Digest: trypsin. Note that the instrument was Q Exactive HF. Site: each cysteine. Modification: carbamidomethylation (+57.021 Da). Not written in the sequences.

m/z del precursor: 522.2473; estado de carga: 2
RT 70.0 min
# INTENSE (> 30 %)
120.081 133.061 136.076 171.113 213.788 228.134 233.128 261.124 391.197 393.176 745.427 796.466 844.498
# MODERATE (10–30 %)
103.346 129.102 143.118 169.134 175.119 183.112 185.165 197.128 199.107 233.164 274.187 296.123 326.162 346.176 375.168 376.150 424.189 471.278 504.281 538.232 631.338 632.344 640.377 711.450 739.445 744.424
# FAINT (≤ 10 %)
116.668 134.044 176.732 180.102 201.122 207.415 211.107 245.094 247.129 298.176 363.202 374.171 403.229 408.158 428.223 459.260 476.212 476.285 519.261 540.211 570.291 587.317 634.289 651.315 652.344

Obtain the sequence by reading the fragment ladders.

A neutral mass of 1042.480 Da follows from the precursor at m/z 522.2473 with charge 2+.

y-ion ladder, read starting at the C-terminus, from H2O plus a proton (19.018):
y1 133.061: +114.043 = N
y2 296.123: +163.062 = Y
y3 393.176: +97.053 = P
y4 540.211: +147.035 = M(+15.99)
The gap from the last y ion to the whole peptide (MH+) is 503.28, which corresponds to residues not identified by this step

b ions in order from the N-terminus, measured from a proton (1.007):
b2 228.134: +227.127 = a gap that fits A + R, or L/I + N, or Q + V (order open)
b3 391.197: +163.063 = Y
b4 504.281: +113.084 = L/I
b5 651.315: +147.034 = M(+15.99)
The gap from the last b ion to the whole peptide (MH+, less water) is 374.16, which corresponds to residues not identified by this step

From these steps alone: [gap 227.127]YLM[Oxidation]PYN. Each L may be isoleucine.

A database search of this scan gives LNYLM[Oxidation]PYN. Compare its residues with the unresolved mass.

227.127 = LN (calculated 227.127)
Calculated mass 1042.479 Da; observed 1042.480 Da.

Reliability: 99%
Peak labels: 391.20 (b3), 393.18 (y3), 133.06 (y1), 228.13 (b2), 136.08 (Y immonium), 296.12 (y2), 538.23 (int NYLM[Oxidation]), 504.28 (b4), 424.19 (int YLM[Oxidation]), 375.17 (y3-H2O), 376.15 (y3-NH3), 651.32 (b5), 587.32 (b5-CH4SO), 211.11 (b2-NH3), 408.16 (int M[Oxidation]PY), 540.21 (y4), 476.29 (a4), 634.29 (b5-NH3), 363.20 (a3), 374.17 (b3-NH3), 476.21 (y4-CH4SO)